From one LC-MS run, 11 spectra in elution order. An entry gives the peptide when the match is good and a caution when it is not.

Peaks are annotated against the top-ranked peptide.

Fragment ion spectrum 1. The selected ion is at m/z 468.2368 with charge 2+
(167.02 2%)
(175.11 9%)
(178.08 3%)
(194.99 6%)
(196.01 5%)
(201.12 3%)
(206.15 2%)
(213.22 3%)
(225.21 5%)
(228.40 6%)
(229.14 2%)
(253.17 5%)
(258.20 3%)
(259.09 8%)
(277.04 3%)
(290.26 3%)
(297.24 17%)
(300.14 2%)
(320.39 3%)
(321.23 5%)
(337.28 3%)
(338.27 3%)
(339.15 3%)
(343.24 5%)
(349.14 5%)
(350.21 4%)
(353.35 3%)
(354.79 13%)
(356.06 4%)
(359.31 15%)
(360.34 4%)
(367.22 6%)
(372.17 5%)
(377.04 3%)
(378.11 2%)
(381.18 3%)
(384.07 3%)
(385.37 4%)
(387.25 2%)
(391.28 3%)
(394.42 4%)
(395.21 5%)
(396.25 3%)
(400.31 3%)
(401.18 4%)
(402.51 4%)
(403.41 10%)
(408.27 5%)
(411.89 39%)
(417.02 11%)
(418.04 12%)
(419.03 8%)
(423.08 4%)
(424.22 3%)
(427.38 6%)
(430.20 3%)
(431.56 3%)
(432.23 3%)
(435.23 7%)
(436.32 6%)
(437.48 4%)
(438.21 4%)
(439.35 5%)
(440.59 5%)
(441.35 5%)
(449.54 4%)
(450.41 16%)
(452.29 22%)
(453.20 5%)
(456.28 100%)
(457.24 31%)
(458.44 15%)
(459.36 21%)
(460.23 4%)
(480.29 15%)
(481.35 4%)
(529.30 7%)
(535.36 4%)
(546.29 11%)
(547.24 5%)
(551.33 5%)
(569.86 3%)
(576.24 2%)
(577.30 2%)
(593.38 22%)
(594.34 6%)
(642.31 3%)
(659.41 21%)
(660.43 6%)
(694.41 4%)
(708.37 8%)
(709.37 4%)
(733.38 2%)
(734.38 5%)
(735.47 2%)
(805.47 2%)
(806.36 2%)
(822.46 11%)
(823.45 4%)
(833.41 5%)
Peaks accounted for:
  175.11 y1 +R
  359.31 y3 +PS
  456.28 y4 +P
  593.38 y5 +H
  297.24 y5++
  708.37 y6 +D
  354.79 y6++
  822.46 y7 +N
  411.89 y7++
  343.24 b3 +IND
  480.29 b4 +H
  577.30 b5 +P
  452.29 a4
  459.36 prec-H2O++
  360.34 y3 iso1
  457.24 y4 iso1
  481.35 b4 iso1
  594.34 y5 iso1
  709.37 y6 iso1
  823.45 y7 iso1
Best hit: INDHPPSR - probable
Bonds covered: 6 of 7; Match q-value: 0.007; Measured neutral mass: 934.459 Da

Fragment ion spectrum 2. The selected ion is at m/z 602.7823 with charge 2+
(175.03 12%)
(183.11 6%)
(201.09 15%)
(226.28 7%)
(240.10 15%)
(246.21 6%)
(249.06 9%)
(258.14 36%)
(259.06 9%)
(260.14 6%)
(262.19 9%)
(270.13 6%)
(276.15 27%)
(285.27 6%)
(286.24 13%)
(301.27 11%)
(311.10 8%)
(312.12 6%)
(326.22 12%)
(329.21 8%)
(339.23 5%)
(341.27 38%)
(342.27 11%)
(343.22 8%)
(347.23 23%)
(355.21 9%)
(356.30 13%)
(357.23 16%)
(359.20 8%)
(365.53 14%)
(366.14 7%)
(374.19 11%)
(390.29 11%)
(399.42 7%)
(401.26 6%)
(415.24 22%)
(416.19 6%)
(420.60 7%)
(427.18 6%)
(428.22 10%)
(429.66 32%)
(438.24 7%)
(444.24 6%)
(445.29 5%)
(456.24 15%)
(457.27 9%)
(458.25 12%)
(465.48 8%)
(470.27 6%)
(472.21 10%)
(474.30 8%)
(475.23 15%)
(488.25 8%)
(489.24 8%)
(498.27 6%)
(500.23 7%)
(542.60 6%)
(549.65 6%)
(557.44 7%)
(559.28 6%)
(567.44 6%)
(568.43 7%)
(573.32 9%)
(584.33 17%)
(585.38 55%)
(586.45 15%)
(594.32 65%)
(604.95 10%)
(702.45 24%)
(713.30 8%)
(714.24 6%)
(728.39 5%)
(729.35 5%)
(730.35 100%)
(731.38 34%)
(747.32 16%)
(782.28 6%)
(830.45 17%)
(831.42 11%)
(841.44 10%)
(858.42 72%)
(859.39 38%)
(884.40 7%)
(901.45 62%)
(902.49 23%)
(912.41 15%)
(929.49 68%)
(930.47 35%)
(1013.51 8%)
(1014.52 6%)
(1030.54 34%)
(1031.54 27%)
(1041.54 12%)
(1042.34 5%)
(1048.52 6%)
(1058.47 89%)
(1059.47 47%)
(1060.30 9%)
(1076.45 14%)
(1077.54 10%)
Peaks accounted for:
  276.15 y2 +EK
  347.23 y3 +A
  475.23 y4 +Q
  1048.52 y8
  286.24 b2 +RE
  415.24 b3 +E
  730.35 b5 +WE
  858.42 b6 +Q
  429.66 b6++
  929.49 b7 +A
  1058.47 b8 +E
  329.21 y3-H2O
  458.25 y4-NH3
  584.33 b4-NH3
  713.30 b5-NH3
  841.44 b6-NH3
  912.41 b7-NH3
  1041.54 b8-NH3
  258.14 a2
  573.32 a4
  830.45 a6
  416.19 b3 iso1
  731.38 b5 iso1
  859.39 b6 iso1
  930.47 b7 iso1
  1042.34 b8-NH3 iso1
  1059.47 b8 iso1
Best hit: REEWEQAEK - confident
Bonds covered: 7 of 8; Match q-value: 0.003; Measured neutral mass: 1203.550 Da

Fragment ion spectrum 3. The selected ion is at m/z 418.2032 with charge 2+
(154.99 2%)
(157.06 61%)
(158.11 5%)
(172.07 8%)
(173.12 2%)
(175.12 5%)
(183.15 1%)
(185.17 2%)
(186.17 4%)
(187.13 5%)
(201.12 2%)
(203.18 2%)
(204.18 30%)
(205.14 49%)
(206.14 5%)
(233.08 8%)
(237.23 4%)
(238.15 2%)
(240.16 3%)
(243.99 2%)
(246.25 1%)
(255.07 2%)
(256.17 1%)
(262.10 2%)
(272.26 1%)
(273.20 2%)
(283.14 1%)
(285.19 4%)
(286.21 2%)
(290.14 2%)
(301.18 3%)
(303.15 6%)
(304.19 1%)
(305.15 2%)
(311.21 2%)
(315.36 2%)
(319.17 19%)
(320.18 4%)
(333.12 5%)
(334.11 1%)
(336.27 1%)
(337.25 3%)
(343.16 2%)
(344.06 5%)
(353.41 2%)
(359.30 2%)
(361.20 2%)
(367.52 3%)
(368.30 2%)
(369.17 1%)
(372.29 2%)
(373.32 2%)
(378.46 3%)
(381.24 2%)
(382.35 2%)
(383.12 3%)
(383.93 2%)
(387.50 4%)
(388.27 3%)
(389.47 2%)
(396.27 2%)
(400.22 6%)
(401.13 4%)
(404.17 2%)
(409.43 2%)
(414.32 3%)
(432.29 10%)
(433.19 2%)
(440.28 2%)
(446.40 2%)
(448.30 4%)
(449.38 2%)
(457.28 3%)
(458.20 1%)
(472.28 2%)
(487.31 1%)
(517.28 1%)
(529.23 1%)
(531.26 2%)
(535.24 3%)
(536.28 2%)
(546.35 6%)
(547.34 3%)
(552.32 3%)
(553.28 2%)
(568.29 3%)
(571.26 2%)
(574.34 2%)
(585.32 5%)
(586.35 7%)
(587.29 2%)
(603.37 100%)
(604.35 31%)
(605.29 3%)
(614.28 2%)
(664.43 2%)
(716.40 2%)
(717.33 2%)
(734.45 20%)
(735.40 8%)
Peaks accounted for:
  204.18 y2 +GK
  319.17 y3 +D
  432.29 y4 +L
  546.35 y5 +N
  603.37 y6 +G
  734.45 y7 +M
  233.08 b2 +TM
  290.14 b3 +G
  404.17 b4 +N
  186.17 y2-H2O
  187.13 y2-NH3
  301.18 y3-H2O
  414.32 y4-H2O
  585.32 y6-H2O
  586.35 y6-NH3
  205.14 a2
  433.19 y4 iso1
  547.34 y5 iso1
  587.29 y6-NH3 iso1
  604.35 y6 iso1
  735.40 y7 iso1
Best hit: TMGNLDGK - probable
Bonds covered: 6 of 7; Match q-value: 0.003; Measured neutral mass: 834.392 Da

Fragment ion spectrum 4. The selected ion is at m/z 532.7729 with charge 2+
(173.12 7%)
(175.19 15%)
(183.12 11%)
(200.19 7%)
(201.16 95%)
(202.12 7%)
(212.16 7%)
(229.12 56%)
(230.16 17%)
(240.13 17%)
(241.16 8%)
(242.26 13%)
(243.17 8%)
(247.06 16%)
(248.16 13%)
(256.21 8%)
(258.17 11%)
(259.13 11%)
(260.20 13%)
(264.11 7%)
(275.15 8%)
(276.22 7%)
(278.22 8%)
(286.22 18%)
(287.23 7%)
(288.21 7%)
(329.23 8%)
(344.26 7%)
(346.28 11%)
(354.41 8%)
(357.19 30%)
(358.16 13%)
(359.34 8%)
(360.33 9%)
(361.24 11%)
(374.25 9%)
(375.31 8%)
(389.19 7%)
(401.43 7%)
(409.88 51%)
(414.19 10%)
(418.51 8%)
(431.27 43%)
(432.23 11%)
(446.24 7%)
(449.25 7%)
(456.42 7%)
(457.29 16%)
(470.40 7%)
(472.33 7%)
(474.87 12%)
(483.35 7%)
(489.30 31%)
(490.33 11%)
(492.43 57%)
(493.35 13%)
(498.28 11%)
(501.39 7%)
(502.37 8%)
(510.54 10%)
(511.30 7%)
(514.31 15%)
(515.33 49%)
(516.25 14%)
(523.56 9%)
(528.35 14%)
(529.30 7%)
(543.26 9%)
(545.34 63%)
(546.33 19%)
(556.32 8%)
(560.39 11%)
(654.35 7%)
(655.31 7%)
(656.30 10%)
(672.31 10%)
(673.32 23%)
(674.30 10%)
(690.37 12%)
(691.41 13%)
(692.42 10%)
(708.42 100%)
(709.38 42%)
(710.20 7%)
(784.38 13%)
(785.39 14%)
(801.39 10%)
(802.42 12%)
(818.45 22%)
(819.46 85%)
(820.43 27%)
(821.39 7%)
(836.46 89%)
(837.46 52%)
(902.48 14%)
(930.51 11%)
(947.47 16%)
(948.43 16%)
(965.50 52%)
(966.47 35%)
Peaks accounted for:
  260.20 y2 +LK
  374.25 y3 +N
  431.27 y4 +G
  545.34 y5 +N
  708.42 y6 +Y
  836.46 y7 +Q
  965.50 y8 +E
  483.35 y8++
  229.12 b2 +VE
  357.19 b3 +Q
  242.26 y2-H2O
  528.35 y5-NH3
  947.47 y8-H2O
  948.43 y8-NH3
  212.16 b2-NH3
  502.37 b4-H2O
  673.32 b6-H2O
  201.16 a2
  329.23 a3
  691.41 b6 or y6-NH3
  432.23 y4 iso1
  546.33 y5 iso1
  709.38 y6 iso1
  837.46 y7 iso1
  966.47 y8 iso1
Best hit: VEQYNGNLK - confident
Bonds covered: 7 of 8; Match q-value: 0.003; Measured neutral mass: 1063.531 Da

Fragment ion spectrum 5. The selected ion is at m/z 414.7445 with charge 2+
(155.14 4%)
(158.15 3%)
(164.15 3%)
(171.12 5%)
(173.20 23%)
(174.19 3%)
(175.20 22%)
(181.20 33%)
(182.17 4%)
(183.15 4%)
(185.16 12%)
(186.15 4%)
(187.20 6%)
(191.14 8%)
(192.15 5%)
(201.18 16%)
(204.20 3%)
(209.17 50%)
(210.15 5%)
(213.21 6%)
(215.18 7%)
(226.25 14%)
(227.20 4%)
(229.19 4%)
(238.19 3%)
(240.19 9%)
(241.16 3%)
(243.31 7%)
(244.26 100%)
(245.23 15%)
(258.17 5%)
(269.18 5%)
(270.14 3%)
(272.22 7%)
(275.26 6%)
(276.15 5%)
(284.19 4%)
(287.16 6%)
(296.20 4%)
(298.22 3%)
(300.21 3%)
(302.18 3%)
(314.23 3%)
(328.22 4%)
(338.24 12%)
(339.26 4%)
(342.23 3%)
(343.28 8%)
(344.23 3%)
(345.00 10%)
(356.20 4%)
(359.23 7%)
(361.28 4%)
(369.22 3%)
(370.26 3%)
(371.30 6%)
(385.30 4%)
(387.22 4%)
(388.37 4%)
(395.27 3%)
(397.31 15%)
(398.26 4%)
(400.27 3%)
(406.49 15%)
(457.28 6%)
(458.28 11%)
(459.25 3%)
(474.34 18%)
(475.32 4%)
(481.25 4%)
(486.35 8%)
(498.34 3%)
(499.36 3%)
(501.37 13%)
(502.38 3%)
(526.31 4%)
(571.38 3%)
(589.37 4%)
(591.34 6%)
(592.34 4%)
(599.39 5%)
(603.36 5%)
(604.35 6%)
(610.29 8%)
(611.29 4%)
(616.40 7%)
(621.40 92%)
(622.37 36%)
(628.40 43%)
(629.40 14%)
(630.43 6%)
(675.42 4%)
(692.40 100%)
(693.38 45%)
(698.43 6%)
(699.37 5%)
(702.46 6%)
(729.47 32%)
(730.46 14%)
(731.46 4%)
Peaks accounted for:
  244.26 y2 +PK
  359.23 y3 +D
  458.28 y4 +V
  571.38 y5 +I
  628.40 y6 +G
  729.47 y7 +T
  201.18 b2 +VT
  258.17 b3 +G
  371.30 b4 +I
  226.25 y2-H2O
  342.23 y3-NH3
  240.19 b3-H2O
  173.20 a2
  459.25 y4 iso1
  629.40 y6 iso1
  730.46 y7 iso1
Best hit: VTGIVDPK - probable
Bonds covered: 6 of 7; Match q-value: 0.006; Measured neutral mass: 827.474 Da

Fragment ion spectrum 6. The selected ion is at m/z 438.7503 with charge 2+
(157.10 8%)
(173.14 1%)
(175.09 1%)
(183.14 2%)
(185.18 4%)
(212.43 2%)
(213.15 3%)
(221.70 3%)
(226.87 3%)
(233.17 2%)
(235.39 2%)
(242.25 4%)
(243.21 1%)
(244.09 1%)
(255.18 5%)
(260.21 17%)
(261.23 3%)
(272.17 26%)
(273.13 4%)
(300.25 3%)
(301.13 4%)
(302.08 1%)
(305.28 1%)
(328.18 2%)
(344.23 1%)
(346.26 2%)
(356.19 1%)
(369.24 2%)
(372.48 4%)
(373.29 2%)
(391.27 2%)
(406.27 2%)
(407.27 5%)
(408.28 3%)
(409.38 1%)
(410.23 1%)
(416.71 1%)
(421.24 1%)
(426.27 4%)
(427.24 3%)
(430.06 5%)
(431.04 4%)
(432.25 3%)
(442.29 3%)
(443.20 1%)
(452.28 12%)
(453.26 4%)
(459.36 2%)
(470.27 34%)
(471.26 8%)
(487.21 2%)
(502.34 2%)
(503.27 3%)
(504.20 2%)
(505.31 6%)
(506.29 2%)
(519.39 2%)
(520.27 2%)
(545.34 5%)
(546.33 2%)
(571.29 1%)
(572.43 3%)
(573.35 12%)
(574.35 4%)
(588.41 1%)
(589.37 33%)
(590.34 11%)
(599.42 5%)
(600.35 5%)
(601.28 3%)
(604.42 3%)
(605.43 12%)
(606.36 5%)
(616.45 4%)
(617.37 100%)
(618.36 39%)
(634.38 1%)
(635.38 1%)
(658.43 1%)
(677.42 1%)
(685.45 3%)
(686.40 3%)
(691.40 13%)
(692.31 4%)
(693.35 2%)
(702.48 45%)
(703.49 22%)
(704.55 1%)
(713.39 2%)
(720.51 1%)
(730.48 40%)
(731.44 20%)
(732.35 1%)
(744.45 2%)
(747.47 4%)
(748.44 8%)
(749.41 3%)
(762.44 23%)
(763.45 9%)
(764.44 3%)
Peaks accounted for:
  260.21 y2 +LK
  407.27 y3 +F
  605.43 y5 +PT
  272.17 b2 +RD
  470.27 b4 +PT
  617.37 b5 +F
  730.48 b6 +L
  242.25 y2-H2O
  255.18 b2-NH3
  452.28 b4-H2O
  599.42 b5-H2O
  600.35 b5-NH3
  713.39 b6-NH3
  442.29 a4
  471.26 b4 iso1
  601.28 b5-NH3 iso1
  606.36 y5 iso1
  618.36 b5 iso1
  731.44 b6 iso1
Best hit: RDPTFLK - probable
Bonds covered: 4 of 6; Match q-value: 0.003; Measured neutral mass: 875.486 Da

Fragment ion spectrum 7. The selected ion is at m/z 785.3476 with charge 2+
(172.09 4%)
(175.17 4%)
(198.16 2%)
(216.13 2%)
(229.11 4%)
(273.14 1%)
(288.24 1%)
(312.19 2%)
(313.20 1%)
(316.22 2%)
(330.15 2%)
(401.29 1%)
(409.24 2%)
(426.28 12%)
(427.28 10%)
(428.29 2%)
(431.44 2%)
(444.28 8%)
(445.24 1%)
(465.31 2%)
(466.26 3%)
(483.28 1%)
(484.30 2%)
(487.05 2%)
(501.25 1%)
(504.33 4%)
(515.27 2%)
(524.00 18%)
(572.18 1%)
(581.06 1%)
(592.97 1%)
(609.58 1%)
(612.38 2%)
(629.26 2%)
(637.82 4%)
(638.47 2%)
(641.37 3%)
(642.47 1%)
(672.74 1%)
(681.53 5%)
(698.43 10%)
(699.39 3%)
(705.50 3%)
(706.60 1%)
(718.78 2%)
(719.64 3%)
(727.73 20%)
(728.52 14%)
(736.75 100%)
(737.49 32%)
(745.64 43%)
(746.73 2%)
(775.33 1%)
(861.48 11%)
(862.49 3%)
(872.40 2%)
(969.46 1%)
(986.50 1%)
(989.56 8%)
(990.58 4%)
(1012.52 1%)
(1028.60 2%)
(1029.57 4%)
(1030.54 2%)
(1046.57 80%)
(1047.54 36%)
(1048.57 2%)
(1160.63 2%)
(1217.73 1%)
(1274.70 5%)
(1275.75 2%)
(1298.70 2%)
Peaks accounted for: none made
Best hit: unidentified
Measured neutral mass: 1568.681 Da

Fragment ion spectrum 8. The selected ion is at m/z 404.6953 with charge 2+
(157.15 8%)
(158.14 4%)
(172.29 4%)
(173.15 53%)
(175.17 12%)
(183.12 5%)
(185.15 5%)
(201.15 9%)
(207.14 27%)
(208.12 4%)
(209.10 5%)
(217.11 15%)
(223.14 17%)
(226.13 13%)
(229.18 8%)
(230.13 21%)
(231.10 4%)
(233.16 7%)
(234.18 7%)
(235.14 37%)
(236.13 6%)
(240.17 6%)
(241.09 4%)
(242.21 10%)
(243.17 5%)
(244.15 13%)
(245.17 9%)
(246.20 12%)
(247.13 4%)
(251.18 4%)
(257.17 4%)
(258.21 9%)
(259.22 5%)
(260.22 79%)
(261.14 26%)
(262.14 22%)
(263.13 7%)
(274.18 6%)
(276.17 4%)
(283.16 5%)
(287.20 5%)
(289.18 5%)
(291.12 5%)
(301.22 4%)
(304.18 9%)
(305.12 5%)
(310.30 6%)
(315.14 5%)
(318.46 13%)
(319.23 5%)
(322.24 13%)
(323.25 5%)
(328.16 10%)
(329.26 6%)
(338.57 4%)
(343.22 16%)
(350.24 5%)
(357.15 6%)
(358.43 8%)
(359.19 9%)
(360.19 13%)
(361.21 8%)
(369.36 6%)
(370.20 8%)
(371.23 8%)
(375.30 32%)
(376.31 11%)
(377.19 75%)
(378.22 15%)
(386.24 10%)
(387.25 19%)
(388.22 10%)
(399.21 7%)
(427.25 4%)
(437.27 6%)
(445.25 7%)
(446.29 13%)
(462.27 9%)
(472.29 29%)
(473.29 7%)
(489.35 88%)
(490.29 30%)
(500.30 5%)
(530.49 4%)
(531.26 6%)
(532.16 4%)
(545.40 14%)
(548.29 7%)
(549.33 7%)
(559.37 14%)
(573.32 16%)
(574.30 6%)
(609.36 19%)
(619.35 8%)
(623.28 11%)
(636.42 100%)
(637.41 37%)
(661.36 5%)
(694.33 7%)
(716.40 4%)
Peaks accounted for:
  260.22 y2 +LK
  375.30 y3 +D
  489.35 y4 +N
  636.42 y5 +F
  173.15 b2 +GD
  242.21 y2-H2O
  472.29 y4-NH3
  619.35 y5-NH3
  531.26 b5-H2O
  376.31 y3 iso1
  473.29 y4-NH3 iso1
  490.29 y4 iso1
  637.41 y5 iso1
Best hit: GDFNDLK - likely
Measured neutral mass: 807.376 Da

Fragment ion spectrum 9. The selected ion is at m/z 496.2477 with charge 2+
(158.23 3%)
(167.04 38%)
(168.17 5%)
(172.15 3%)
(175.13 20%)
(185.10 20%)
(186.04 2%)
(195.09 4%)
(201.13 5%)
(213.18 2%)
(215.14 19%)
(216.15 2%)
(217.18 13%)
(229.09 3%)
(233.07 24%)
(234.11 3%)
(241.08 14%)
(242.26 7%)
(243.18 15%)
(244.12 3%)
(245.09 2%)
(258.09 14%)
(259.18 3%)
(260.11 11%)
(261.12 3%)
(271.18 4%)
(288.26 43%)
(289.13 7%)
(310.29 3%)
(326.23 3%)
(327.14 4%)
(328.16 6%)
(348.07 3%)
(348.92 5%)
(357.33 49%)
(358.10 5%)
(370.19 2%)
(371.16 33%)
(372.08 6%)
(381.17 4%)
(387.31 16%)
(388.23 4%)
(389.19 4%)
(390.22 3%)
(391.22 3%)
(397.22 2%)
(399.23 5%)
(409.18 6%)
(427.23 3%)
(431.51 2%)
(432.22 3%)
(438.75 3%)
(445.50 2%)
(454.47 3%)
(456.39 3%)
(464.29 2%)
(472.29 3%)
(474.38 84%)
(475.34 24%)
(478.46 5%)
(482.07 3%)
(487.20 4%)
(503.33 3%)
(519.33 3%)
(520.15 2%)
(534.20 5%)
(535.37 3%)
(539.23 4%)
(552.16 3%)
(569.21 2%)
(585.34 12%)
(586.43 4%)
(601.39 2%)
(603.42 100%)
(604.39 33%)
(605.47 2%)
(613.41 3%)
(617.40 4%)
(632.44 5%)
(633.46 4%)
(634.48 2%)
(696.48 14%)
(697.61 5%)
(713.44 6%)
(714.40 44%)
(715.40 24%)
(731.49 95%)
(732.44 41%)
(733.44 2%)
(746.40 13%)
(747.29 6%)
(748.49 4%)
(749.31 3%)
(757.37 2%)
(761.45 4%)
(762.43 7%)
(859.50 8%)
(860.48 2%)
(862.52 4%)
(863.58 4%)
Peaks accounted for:
  175.13 y1 +R
  288.26 y2 +L
  387.31 y3 +V
  474.38 y4 +S
  603.42 y5 +E
  731.49 y6 +Q
  862.52 y7 +M
  389.19 b3 +EMQ
  271.18 y2-NH3
  456.39 y4-H2O
  585.34 y5-H2O
  713.44 y6-H2O
  714.40 y6-NH3
  243.18 b2-H2O
  371.16 b3-H2O
  233.07 a2
  388.23 y3 iso1
  475.34 y4 iso1
  604.39 y5 iso1
  715.40 y6-NH3 iso1
  732.44 y6 iso1
Best hit: EMQESVLR - confident
Bonds covered: 7 of 7; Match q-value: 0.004; Measured neutral mass: 990.481 Da

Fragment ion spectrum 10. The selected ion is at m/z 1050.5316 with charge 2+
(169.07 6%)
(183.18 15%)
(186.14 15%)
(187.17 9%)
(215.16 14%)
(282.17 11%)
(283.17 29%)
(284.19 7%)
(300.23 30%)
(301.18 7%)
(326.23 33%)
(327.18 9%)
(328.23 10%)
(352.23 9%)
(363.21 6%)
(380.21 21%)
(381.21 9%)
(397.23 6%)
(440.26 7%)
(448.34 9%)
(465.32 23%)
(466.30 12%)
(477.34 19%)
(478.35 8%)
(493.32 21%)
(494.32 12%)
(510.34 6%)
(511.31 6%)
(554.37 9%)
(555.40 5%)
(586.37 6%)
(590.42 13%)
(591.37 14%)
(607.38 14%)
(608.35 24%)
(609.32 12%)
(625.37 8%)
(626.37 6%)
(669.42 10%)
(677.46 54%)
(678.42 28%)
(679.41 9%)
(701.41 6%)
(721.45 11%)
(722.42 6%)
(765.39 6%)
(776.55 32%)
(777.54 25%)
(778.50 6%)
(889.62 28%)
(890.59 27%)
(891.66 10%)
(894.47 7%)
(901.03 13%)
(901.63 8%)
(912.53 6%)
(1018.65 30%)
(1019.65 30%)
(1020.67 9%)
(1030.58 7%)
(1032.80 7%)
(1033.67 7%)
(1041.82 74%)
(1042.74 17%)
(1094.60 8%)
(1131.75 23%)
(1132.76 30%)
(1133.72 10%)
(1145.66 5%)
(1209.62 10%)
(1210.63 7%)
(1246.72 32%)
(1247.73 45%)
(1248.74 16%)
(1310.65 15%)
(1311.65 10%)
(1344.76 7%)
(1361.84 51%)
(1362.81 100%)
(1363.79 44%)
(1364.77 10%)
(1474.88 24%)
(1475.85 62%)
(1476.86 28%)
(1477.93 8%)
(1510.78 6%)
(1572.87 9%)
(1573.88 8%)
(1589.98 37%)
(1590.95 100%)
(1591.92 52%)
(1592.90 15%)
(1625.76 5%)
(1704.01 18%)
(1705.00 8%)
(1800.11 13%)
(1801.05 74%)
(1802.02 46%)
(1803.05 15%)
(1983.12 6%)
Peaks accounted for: none made
Best hit: unknown
Measured neutral mass: 2099.049 Da

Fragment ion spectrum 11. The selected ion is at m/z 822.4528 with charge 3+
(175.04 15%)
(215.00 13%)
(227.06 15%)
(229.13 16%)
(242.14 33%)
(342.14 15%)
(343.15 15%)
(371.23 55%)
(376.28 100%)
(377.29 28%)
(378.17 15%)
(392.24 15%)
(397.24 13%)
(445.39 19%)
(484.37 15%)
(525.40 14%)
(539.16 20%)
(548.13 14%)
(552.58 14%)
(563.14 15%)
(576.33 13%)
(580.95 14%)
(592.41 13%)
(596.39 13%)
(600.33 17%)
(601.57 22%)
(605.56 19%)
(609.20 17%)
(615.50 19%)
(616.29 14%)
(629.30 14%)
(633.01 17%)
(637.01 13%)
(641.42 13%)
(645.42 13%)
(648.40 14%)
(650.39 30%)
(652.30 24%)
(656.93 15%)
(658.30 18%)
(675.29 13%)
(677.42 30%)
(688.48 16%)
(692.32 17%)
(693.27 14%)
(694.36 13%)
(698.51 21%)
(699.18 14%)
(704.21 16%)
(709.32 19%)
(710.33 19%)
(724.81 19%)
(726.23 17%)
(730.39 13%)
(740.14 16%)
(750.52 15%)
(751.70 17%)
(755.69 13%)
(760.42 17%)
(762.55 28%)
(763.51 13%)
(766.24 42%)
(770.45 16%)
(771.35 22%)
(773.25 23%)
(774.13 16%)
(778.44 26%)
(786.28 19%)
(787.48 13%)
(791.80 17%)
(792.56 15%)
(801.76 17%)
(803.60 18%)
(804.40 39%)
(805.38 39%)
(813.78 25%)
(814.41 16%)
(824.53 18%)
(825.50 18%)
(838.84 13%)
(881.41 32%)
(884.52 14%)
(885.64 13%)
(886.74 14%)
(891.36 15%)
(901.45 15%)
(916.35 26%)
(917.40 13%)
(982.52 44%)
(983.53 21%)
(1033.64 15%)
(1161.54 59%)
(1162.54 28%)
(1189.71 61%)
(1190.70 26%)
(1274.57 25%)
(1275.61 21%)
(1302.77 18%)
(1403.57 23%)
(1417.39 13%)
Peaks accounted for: none made
Best hit: unknown
Measured neutral mass: 2464.337 Da

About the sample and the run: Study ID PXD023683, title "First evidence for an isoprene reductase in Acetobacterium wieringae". Recorded for this sample: organism: enrichment culture (Acetobacterium wieringae and Comamonas sp.); material: cells; medium: H2/bicarbonate minimal medium; treatment: no isoprene; time: 10 days. The digesting enzyme was trypsin. Instrument: Orbitrap Fusion Lumos; fragmentation: HCD. Low-resolution MS/MS; allow 0.5 m/z on fragment masses.